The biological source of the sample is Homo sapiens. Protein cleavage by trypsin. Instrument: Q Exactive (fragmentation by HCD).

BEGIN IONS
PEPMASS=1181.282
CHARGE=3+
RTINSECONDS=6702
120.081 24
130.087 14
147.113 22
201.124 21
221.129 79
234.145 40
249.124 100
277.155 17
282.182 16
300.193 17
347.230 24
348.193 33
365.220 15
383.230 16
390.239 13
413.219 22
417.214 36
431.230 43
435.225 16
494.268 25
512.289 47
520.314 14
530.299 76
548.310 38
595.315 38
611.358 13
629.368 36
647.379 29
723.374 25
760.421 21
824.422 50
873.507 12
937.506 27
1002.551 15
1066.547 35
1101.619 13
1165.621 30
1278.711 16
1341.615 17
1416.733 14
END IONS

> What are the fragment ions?
147.113	y1 +K
234.145	y2 +S
347.230	y3 +L
494.268	y4 +M(+15.99)
595.315	y5 +T
723.374	y6 +Q
824.422	y7 +T
937.506	y8 +L
1066.547	y9 +E
1165.621	y10 +V
1278.711	y11 +L
249.124	b2 +TF
348.193	b3 +V
435.225	b4 +S
548.310	b5 +L
647.379	b6 +V
130.087	y1-17
760.421	y7-64
873.507	y8-64
1002.551	y9-64
1101.619	y10-64
417.214	b4-18
530.299	b5-18
629.368	b6-18
221.129	a2
520.314	a5
201.124	internal-SL
277.155	internal-IY
282.182	internal-VSL-18
300.193	internal-VSL
390.239	internal-LIY
120.081	imm(F)

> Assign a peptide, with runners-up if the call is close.
TFVSLVPTSAHTGDGM(+15.99)GSLIYLLVELTQTM(+15.99)LSK
Assignment confidence: 99%

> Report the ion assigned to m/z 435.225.
The ion b4 gives the peak at m/z 435.225; it corresponds to the first 4 residues (TFVS), charge 1+.

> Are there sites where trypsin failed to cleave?
No.

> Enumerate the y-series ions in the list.
y1, y2, y3, y4, y5, y6, y7, y8, y9, y10 and y11.

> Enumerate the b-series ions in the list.
b2, b3, b4, b5 and b6.